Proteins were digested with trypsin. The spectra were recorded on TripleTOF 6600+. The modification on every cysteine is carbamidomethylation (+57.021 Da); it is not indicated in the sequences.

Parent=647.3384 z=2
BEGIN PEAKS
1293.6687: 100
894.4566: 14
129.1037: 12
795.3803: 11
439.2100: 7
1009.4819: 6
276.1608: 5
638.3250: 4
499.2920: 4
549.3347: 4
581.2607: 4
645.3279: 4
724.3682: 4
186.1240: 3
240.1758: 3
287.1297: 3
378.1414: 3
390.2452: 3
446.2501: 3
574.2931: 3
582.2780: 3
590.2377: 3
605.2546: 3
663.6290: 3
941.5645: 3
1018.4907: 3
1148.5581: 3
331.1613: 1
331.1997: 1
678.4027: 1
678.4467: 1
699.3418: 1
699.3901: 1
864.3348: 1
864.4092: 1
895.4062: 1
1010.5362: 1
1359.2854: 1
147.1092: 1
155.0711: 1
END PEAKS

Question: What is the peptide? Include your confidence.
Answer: VGKDVAEGVYEK [very high, 99%]

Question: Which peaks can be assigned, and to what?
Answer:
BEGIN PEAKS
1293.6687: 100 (prec)
894.4566: 14 (y8)
129.1037: 12 (a2)
795.3803: 11 (y7)
439.2100: 7 (y3)
1009.4819: 6 (y9)
276.1608: 5 (y2)
638.3250: 4 (prec-H2O^2)
499.2920: 4 (b5)
549.3347: 4 (unknown)
581.2607: 4 (unknown)
645.3279: 4 (unknown)
724.3682: 4 (unknown)
186.1240: 3 (unknown)
240.1758: 3 (unknown)
287.1297: 3 (unknown)
378.1414: 3 (unknown)
390.2452: 3 (unknown)
446.2501: 3 (unknown)
574.2931: 3 (b11^2)
582.2780: 3 (unknown)
590.2377: 3 (unknown)
605.2546: 3 (unknown)
663.6290: 3 (unknown)
941.5645: 3 (unknown)
1018.4907: 3 (unknown)
1148.5581: 3 (unknown)
331.1613: 1 (unknown)
331.1997: 1 (unknown)
678.4027: 1 (unknown)
678.4467: 1 (unknown)
699.3418: 1 (unknown)
699.3901: 1 (unknown)
864.3348: 1 (unknown)
864.4092: 1 (unknown)
895.4062: 1 (unknown)
1010.5362: 1 (unknown)
1359.2854: 1 (unknown)
147.1092: 1 (unknown)
155.0711: 1 (unknown)
END PEAKS